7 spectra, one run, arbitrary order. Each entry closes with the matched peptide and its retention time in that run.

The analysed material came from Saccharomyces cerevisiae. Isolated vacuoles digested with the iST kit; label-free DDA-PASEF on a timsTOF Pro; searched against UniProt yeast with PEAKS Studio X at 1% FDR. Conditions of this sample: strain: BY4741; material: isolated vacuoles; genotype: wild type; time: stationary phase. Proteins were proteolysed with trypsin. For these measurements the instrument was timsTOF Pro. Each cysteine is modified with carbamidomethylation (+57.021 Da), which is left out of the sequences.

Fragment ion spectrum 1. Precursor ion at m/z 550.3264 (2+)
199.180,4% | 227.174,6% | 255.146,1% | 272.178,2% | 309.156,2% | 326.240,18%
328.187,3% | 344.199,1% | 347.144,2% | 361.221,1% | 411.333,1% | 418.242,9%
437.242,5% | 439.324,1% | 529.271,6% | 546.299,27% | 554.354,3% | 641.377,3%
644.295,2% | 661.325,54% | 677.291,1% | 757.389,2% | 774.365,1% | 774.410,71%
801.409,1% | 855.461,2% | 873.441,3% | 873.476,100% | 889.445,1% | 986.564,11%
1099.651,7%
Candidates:
1. IIVLDQGSVR | 99%
Assigned peaks: 361.22 y3; 418.24 y4; 546.30 y5; 661.33 y6; 774.41 y7; 873.48 y8; 437.24 y8++; 986.56 y9; 227.17 b2; 326.24 b3; 439.32 b4; 554.35 b5; 344.20 y3-NH3; 529.27 y5-NH3; 644.30 y6-NH3; 757.39 y7-NH3; 855.46 y8-H2O; 199.18 a2; 411.33 a4; 1099.65 parent; 328.19 internal-VLD
Recorded at 15.0 min

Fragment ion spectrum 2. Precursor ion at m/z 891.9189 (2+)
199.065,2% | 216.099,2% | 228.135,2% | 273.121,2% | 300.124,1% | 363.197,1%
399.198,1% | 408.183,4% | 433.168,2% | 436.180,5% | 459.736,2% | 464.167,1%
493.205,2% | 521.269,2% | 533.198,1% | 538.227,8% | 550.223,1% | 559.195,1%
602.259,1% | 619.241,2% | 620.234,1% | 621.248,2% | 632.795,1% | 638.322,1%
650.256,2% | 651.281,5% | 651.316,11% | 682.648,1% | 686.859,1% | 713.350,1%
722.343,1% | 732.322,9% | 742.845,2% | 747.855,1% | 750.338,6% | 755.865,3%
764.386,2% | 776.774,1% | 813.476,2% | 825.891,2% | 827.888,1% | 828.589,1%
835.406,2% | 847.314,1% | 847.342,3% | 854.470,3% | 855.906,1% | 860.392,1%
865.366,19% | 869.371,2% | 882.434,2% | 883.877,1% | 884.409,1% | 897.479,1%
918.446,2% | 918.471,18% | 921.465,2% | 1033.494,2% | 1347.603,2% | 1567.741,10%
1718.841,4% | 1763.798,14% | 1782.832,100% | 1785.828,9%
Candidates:
1. NTGYGGSLDPGLLSM(ox)ER | 99%
Assigned peaks: 538.23 y4; 651.32 y5; 764.39 y6; 918.47 y8; 459.74 y8++; 1033.49 y9; 755.87 y14++; 1567.74 y15; 216.10 b2; 273.12 b3; 436.18 b4; 493.21 b5; 550.22 b6; 750.34 b8; 865.37 b9; 854.47 y8-CH4SO; 825.89 y16-H2O++; 533.20 b6-NH3; 619.24 b7-H2O; 620.23 b7-NH3; 732.32 b8-H2O; 847.34 b9-H2O; 408.18 a4; 722.34 a8; 1782.83 parent
Recorded at 16.9 min

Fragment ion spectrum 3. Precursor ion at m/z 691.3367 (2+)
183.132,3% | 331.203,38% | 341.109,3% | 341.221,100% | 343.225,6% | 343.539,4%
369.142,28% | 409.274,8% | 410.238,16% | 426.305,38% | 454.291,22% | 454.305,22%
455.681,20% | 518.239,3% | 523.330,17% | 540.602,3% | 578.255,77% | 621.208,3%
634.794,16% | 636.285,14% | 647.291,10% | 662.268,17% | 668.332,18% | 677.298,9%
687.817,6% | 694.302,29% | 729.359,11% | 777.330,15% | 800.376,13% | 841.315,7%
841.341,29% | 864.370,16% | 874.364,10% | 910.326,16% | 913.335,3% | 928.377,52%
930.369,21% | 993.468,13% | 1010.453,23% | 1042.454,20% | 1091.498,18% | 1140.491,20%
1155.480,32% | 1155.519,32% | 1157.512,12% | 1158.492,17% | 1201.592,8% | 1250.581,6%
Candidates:
1. LLNISM(ox)TM(ox)DSPK | 99%
Assigned peaks: 331.20 y3; 694.30 y6; 841.34 y7; 928.38 y8; 1155.52 y10; 578.26 y10++; 634.79 y11++; 341.22 b3; 454.31 b4; 455.68 y8-H2O++; 1250.58 y11-H2O; 523.33 b5-H2O
Recorded at 13.3 min

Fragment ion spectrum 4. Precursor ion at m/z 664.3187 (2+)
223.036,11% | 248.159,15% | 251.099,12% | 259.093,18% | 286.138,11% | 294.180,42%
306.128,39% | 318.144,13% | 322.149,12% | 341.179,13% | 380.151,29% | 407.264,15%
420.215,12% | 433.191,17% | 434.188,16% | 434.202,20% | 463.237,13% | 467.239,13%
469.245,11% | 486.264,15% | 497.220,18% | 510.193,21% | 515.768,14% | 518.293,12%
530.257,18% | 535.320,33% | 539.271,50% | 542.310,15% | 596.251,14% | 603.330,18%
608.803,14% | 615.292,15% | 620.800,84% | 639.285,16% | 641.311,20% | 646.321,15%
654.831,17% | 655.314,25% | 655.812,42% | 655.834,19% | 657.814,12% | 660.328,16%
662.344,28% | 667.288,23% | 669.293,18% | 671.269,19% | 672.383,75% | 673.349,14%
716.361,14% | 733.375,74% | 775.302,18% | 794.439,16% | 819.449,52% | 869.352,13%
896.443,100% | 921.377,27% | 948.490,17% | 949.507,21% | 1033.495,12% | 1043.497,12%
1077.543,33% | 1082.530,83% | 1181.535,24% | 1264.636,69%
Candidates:
1. SYEEFHQLFK | 99%
Assigned peaks: 294.18 y2; 407.26 y3; 535.32 y4; 672.38 y5; 819.45 y6; 948.49 y7; 1077.54 y8; 539.27 y8++; 620.80 y9++; 251.10 b2; 380.15 b3; 921.38 b7; 1181.54 b9; 518.29 y4-NH3; 530.26 y8-H2O++; 775.30 b6-H2O; 655.31 parent-H2O++; 655.81 parent-NH3++
Recorded at 16.2 min

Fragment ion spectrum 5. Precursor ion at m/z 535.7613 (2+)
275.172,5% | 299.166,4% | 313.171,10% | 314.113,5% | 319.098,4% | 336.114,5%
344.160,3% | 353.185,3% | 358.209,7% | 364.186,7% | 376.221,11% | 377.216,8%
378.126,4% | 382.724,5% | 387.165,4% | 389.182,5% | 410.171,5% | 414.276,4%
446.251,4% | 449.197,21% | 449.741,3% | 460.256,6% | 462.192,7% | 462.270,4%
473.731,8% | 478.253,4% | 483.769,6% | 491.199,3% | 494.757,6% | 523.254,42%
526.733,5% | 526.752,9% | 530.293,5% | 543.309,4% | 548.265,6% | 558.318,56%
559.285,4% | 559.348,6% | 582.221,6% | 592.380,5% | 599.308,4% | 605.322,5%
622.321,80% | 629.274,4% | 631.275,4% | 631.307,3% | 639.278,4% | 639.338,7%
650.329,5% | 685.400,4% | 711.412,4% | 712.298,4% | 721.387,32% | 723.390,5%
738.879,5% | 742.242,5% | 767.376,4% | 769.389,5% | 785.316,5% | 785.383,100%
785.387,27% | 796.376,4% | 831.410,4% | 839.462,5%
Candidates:
1. DGLYVM(ox)TQK | 99%
Assigned peaks: 275.17 y2; 376.22 y3; 523.25 y4; 622.32 y5; 785.39 y6; 449.74 y7++; 478.25 y8++; 449.20 b4; 548.27 b5; 358.21 y3-H2O; 721.39 y6-CH4SO; 767.38 y6-H2O; 446.25 y8-CH4SO++; 631.31 b6-CH4SO; 526.75 parent-H2O++
Recorded at 10.9 min

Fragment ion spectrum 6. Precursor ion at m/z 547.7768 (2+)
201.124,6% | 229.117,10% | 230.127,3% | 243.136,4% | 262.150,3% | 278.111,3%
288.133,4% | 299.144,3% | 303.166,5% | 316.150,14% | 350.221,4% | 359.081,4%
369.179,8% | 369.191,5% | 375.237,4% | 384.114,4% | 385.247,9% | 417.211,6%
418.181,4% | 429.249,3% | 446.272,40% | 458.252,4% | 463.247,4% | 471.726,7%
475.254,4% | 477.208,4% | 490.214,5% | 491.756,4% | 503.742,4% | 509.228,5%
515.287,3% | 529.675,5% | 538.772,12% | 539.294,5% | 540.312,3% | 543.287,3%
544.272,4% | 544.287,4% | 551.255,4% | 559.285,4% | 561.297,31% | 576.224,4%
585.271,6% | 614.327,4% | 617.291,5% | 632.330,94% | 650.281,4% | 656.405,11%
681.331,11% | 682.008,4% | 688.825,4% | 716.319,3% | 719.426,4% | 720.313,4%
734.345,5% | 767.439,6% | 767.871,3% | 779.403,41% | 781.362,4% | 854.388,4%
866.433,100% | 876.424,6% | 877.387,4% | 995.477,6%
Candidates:
1. VESFADALSR | 99%
Assigned peaks: 262.15 y2; 375.24 y3; 446.27 y4; 561.30 y5; 632.33 y6; 779.40 y7; 866.43 y8; 995.48 y9; 229.12 b2; 316.15 b3; 720.31 b7; 429.25 y4-NH3; 543.29 y5-H2O; 544.27 y5-NH3; 614.33 y6-H2O; 201.12 a2; 538.77 parent-H2O++
Recorded at 15.6 min

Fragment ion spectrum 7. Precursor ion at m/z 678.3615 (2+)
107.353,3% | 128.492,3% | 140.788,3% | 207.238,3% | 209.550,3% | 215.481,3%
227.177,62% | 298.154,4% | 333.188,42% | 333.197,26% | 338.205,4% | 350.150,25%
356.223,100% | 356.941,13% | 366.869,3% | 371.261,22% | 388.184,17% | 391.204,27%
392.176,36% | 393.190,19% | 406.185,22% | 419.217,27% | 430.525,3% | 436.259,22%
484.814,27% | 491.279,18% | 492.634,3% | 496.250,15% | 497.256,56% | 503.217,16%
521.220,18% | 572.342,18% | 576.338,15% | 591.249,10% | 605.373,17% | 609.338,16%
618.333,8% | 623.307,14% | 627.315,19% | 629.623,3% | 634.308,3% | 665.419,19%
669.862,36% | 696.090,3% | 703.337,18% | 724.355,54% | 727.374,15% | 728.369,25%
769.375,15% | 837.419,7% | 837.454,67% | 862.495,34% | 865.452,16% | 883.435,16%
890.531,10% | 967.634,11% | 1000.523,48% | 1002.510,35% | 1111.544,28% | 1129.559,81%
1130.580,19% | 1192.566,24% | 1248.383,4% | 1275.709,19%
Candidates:
1. LLEYLDLYWK | 99%
Assigned peaks: 333.19 y2; 496.25 y3; 609.34 y4; 724.36 y5; 837.45 y6; 1000.52 y7; 1129.56 y8; 227.18 b2; 356.22 b3; 1111.54 y8-H2O; 338.21 b3-H2O; 669.86 parent-NH3++; 350.15 internal-YW
Recorded at 24.5 min